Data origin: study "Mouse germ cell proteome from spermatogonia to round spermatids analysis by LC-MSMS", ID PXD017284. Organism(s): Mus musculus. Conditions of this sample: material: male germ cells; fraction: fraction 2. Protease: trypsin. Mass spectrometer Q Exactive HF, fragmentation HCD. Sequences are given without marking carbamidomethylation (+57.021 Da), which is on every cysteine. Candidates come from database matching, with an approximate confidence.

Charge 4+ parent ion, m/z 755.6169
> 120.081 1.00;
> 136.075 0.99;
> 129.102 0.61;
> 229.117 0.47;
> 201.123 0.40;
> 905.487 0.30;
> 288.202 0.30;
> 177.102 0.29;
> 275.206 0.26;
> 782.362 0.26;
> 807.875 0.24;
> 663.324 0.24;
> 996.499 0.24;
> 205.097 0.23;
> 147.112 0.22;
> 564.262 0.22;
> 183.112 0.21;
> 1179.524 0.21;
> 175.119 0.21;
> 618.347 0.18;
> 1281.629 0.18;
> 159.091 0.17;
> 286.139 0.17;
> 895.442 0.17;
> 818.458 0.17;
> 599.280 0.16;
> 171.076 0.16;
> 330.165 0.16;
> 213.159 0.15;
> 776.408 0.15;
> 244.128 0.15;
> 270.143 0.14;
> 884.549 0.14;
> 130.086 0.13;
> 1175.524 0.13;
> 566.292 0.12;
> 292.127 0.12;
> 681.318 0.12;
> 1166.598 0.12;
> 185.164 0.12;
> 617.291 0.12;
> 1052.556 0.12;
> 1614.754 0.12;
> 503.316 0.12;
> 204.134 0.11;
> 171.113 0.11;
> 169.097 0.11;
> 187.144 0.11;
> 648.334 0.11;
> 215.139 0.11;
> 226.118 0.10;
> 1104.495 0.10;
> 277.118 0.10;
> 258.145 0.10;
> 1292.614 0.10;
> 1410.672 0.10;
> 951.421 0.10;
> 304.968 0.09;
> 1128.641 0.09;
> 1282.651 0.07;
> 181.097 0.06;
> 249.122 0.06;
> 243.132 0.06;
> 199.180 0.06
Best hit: LDTMDKPAYSGLLGFEDNFSSLDLDKK
Conf.: very strong, 99%
Also possible: none found
Modifications: none
Formula: C134H207N31O46S
Theoretical neutral mass: 3018.4532 Da
Mass error: -4.9 ppm
Intensity explained: 60%
Bond coverage: 15 of 26
Protein: Inositol polyphosphate 5-phosphatase OCRL (Ocrl, Q6NVF0)
Position in protein: 136-162
Organism: Mus musculus
Residues the ladder does not order: L1-D2, M4-G11, G14-F15, S21-L22, L24-D25
Identified fragments: {"147.112": "y1", "275.206": "y2", "503.316": "y4", "618.347": "y5", "818.458": "y7", "905.487": "y8", "1052.556": "y9", "1166.598": "y10", "1281.629": "y11", "1410.672": "y12", "1614.754": "y14", "807.875": "y14 2+", "229.117": "b2", "330.165": "b3", "1179.524": "b11", "1292.614": "b12", "129.102": "y1-H2O", "130.086": "y1-NH3", "1104.495": "b10-H2O", "201.123": "a2", "169.097": "internal-PA", "171.113": "internal-GL", "177.102": "internal-GF-CO", "205.097": "internal-GF", "244.128": "internal-DK", "249.122": "internal-FE-CO", "258.145": "internal-SGL", "277.118": "internal-FE", "120.081": "Imm-F", "136.075": "Imm-Y"}